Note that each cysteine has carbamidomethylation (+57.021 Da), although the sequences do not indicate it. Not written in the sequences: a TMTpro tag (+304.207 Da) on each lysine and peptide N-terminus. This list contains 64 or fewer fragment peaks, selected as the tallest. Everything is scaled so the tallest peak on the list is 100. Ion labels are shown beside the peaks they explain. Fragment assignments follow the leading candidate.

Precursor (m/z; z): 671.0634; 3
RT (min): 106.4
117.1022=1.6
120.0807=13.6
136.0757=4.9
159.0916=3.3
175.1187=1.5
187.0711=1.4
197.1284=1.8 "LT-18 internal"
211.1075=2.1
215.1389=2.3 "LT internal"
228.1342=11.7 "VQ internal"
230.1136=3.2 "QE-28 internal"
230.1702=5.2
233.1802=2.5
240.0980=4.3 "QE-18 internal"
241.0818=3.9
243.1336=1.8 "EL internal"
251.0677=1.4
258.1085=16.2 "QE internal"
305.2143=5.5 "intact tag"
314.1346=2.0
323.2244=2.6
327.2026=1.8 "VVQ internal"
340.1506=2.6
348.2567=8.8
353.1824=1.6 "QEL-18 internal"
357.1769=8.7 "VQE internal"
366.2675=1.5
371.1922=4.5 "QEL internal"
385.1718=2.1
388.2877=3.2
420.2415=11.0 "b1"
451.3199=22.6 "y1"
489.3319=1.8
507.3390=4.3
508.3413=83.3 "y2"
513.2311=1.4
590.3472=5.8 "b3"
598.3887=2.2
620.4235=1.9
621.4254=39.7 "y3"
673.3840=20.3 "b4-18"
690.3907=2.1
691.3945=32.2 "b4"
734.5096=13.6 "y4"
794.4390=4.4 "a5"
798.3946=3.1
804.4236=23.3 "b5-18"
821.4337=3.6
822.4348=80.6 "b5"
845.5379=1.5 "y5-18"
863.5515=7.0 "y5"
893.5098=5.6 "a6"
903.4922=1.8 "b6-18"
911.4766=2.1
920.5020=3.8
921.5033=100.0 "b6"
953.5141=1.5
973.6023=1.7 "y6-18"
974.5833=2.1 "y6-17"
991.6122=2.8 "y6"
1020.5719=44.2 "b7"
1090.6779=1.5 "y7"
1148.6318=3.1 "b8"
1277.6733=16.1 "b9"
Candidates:
- N[+0.9840]GLTMVVQELLGK	99%
Mods: deamidation on N1 | Precursor mass error: +0.2 ppm | Bond coverage: 11 of 12 | Order not shown by the fragments: G2-L3

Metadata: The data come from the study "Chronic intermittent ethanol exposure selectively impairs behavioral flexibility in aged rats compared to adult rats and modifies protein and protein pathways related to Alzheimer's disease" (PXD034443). Species: Rattus norvegicus. The sample: material: hippocampus; time: young adult (8 weeks old at start); tmt mix: ethanol gavage and water gavage rats; fraction: 17. Cleaved with trypsin. Acquisition was done on Q Exactive HF.